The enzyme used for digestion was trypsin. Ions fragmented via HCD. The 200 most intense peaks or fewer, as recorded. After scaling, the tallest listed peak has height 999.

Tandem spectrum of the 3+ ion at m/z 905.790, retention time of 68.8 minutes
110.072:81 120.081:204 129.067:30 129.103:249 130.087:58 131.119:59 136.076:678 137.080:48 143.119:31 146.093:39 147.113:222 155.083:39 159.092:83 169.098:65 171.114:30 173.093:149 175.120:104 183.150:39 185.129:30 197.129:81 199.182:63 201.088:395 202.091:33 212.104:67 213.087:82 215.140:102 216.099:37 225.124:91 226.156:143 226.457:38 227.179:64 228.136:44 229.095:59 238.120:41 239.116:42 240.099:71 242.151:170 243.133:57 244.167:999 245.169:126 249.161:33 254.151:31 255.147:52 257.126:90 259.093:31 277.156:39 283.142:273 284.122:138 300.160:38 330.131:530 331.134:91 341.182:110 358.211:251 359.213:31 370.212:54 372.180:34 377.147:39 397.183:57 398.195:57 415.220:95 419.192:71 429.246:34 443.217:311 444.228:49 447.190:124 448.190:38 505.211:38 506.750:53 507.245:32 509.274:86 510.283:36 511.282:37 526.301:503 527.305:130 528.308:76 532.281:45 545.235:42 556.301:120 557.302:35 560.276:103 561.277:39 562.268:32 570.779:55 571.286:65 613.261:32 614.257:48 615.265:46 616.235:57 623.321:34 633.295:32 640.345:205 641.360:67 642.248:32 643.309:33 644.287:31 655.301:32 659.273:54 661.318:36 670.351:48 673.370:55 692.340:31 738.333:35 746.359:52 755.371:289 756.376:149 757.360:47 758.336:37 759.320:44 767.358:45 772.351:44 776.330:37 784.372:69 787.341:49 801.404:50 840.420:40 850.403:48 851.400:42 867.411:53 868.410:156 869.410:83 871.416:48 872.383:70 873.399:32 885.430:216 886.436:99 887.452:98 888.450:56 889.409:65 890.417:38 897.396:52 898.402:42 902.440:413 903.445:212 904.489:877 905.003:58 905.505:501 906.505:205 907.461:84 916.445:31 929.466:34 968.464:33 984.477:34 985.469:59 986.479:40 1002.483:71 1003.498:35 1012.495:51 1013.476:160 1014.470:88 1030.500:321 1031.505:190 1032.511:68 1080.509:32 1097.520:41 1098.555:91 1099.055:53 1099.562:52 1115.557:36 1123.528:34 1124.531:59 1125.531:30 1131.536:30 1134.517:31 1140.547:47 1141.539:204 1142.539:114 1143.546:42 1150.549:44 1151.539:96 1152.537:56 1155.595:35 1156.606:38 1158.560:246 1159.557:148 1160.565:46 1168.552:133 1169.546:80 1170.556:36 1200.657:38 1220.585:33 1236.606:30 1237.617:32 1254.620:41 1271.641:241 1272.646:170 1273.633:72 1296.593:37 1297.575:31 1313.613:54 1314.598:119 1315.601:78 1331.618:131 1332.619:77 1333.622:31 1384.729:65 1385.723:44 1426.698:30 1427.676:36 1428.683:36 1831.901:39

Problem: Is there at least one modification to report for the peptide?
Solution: No, none to report.

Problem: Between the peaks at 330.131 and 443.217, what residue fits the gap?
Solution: The distance between the peaks is 113.086, which fits the residue mass of leucine or isoleucine (L/I), 113.084.

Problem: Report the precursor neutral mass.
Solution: Neutral mass = 3 × (m/z − 1.00728) = 2714.348 Da.

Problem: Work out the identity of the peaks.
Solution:
- 147.113: y1
- 244.167: y2
- 358.211: y3
- 429.246: y4
- 526.301: y5
- 640.345: y6
- 755.371: y7
- 902.440: y8
- 1030.500: y9
- 1158.560: y10
- 1271.641: y11
- 1384.729: y12
- 201.088: b2
- 330.131: b3
- 443.217: b4
- 556.301: b5
- 885.430: b8
- 1097.520: b10
- 1168.552: b11
- 1331.618: b12
- 129.103: y1-H2O
- 130.087: y1-NH3
- 226.156: y2-H2O
- 341.182: y3-NH3
- 509.274: y5-NH3
- 623.321: y6-NH3
- 1012.495: y9-H2O
- 1013.476: y9-NH3
- 506.750: y9-H2O 2+
- 507.245: y9-NH3 2+
- 1140.547: y10-H2O
- 1141.539: y10-NH3
- 570.779: y10-H2O 2+
- 1254.620: y11-NH3
- 801.404: y14-NH3 2+
- 767.358: b7-NH3
- 868.410: b8-NH3
- 1150.549: b11-H2O
- 1313.613: b12-H2O
- 1314.598: b12-NH3
- 1426.698: b13-H2O
- 1427.676: b13-NH3
- 173.093: a2
- 415.220: a4
- 528.308: a5
- 169.098: int PA
- 199.182: int IL-CO
- 212.104: int NP
- 213.087: int PD
- 215.140: int EI-CO
- 216.099: int NT
- 225.124: int EI-H2O
- 227.179: int IL
- 228.136: int LN
- 229.095: int NN
- 242.151: int LQ
- 243.133: int EI
- 249.161: int YI-CO
- 257.126: int QQ
- 259.093: int EE
- 277.156: int YI
- 283.142: int NPA
- 370.212: int LQQ
- 372.180: int EEI
- 377.147: int FDN
- 397.183: int NPAN
- 447.190: int PDAY
- 560.276: int PDAYI
- 120.081: immonium F
- 136.076: immonium Y
- 137.080: immonium Y isotope
- 202.091: b2 isotope
- 245.169: y2 isotope
- 331.134: b3 isotope
- 359.213: y3 isotope
- 448.190: int PDAY isotope
- 527.305: y5 isotope
- 557.302: b5 isotope
- 561.277: int PDAYI isotope
- 756.376: y7 isotope
- 869.410: b8-NH3 isotope
- 886.436: b8 isotope
- 903.445: y8 isotope
- 1014.470: y9-NH3 isotope
- 1031.505: y9 isotope
- 1032.511: y9 2nd isotope
- 1142.539: y10-NH3 isotope
- 1143.546: y10-NH3 2nd isotope
- 1159.557: y10 isotope
- 1160.565: y10 2nd isotope
- 1169.546: b11 isotope
- 1170.556: b11 2nd isotope
- 1272.646: y11 isotope
- 1315.601: b12-NH3 isotope
- 1332.619: b12 isotope
- 1333.622: b12 2nd isotope
- 1385.723: y12 isotope
- 1428.683: b13-NH3 isotope

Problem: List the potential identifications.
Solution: AEEILNNTPDAYILQQFDNPANPK (strong, 90%)

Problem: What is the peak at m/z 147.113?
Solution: Ion: y1. m/z: 147.113. Corresponds to the last residue (K), charge 1+.